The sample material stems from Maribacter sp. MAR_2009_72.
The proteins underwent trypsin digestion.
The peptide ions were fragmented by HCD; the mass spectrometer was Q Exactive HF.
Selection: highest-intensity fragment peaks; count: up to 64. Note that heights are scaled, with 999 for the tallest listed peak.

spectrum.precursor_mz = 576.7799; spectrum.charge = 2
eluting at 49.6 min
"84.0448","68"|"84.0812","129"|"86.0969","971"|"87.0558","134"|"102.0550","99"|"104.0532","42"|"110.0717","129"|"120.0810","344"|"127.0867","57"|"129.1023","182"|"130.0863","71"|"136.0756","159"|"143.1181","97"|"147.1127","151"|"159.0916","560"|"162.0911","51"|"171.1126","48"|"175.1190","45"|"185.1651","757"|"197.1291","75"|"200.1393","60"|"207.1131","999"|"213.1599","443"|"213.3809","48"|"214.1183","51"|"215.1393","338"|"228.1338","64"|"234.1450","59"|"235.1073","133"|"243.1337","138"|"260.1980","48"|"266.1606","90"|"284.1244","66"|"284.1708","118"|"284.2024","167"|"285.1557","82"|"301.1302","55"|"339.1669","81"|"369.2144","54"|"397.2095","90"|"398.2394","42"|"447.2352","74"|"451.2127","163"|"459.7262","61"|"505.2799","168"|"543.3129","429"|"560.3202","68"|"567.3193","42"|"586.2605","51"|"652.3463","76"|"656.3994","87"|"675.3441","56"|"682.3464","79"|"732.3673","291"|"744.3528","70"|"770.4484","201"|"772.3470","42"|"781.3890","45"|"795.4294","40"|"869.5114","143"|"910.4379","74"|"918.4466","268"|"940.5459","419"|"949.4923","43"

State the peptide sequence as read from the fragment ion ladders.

With a charge of 2+, the precursor at m/z 576.7799 amounts to 1151.545 Da as a neutral molecule.

We read the y series from the C-terminus, starting from water plus a proton (19.018):
y1 147.1127: +128.0949 = K
y2 284.1708: +137.0581 = H
y3 447.2352: +163.0644 = Y
y4 560.3202: +113.0850 = L/I
y5 675.3441: +115.0239 = D
y6 732.3673: +57.0232 = G
y7 918.4466: +186.0793 = W
End of the y ladder to MH+: 234.11 = a gap, perhaps A + Y, or F + S, or H + P

The steps fix (234.11 Da)WGDLYHK, where a mass stands for residues that they leave open. Leu and Ile weigh the same, so both are written L.

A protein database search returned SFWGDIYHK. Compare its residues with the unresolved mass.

SF weighs 234.100, for the gap of 234.11.
The whole peptide comes to 1151.540 Da, against 1151.545 measured.

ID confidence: confident
Peak annotations: immonium K-NH3 = 84.0812, immonium L/I = 86.0969, immonium H = 110.0717, immonium F = 120.0810, y1-H2O+ = 129.1023, y1-NH3+ = 130.0863, immonium Y = 136.0756, y1+ = 147.1127, immonium W = 159.0916, a2+ = 207.1131, b2+ = 235.1073, y2-H2O+ = 266.1606, y2+ = 284.1708, int. YH = 301.1302, y3+ = 447.2352, y7-NH3++ = 451.2127, y7++ = 459.7262, y4+ = 560.3202, y5+ = 675.3441, y6+ = 732.3673, y7+ = 918.4466
Likely co-fragmented peptide: VIAVNLPGEIK (2+), giving b2+ = 213.1599, y2+ = 260.1980, y5+ = 543.3129, y6+ = 656.3994, y8+ = 869.5114, y9+ = 940.5459